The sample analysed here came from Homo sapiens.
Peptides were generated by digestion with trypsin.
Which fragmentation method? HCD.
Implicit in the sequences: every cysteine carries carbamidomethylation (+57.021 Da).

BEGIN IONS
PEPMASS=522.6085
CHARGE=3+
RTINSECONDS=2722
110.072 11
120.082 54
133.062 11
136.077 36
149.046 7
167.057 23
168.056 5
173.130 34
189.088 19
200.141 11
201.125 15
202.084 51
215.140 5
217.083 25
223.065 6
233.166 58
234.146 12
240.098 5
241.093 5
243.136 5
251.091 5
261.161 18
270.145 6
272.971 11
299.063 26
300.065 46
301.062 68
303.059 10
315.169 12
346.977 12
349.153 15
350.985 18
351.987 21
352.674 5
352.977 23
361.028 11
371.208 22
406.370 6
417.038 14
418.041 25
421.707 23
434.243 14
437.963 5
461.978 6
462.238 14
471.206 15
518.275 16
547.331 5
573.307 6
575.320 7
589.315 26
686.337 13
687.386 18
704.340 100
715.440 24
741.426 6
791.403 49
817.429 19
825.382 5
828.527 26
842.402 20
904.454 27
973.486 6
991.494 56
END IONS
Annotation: y2 = 234.15 | y3 = 371.21 | y4 = 518.28 | y5 = 589.32 | y6 = 704.34 | y6++ = 352.67 | y7 = 817.43 | y8 = 904.45 | y9 = 991.49 | b2 = 261.16 | b4 = 462.24 | b5 = 575.32 | y6-H2O = 686.34 | y9-H2O = 973.49 | a2 = 233.17 | a4 = 434.24 | a5 = 547.33 | int. SNI = 315.17 | int. FSN = 349.15 | immonium H = 110.07 | immonium F = 120.08
Best candidate: IFSNISSIN(+0.98)AFHSK, 0.99
PTMs: deamidation on N9
Monoisotopic mass: 1564.7886 Da
Mass error: +9.6 ppm
Share of listed intensity explained: 40%
From protein: FYVE, RhoGEF and PH domain-containing protein 4 (FGD4, Q96M96)
Location: 253-266
Protein's organism: Homo sapiens
Stretches of unproven order: I1-F2, S3-N4, S13-K14